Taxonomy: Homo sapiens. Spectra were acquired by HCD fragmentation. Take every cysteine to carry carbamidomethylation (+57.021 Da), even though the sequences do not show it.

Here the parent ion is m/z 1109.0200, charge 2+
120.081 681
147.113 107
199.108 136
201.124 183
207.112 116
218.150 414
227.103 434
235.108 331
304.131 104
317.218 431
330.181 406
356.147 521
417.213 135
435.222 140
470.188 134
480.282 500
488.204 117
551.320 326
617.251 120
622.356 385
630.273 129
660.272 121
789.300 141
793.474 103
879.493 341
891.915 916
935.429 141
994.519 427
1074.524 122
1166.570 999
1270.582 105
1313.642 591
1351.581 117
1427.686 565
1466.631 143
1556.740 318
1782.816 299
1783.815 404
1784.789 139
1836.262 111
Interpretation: LSFSPEENFGDDSGLAAYVAK
Estimated probability: 99%
Other possibilities: none in contention
Formula: C99H145N23O35
Monoisotopic mass: 2216.0273 Da
Precursor error: -0.9 ppm
Matched intensity: 84%
Bonds covered: 14 of 20
Protein's organism: Homo sapiens
Neutral mass: 2216.025 Da
Matched peaks: 120.081 = immonium F | 147.113 = y1 | 199.108 = int. PE-CO | 201.124 = b2 | 207.112 = int. SF-CO | 218.150 = y2 | 227.103 = int. PE | 235.108 = int. SF | 317.218 = y3 | 330.181 = b3-H2O | 356.147 = int. PEE | 417.213 = b4-H2O | 435.222 = b4 | 470.188 = int. PEEN | 480.282 = y4 | 551.320 = y5 | 622.356 = y6 | 879.493 = y9 | 891.915 = y17^2 | 935.429 = y18^2 | 994.519 = y10 | 1166.570 = y12 | 1313.642 = y13 | 1427.686 = y14 | 1782.816 = y17 | 1783.815 = y17+i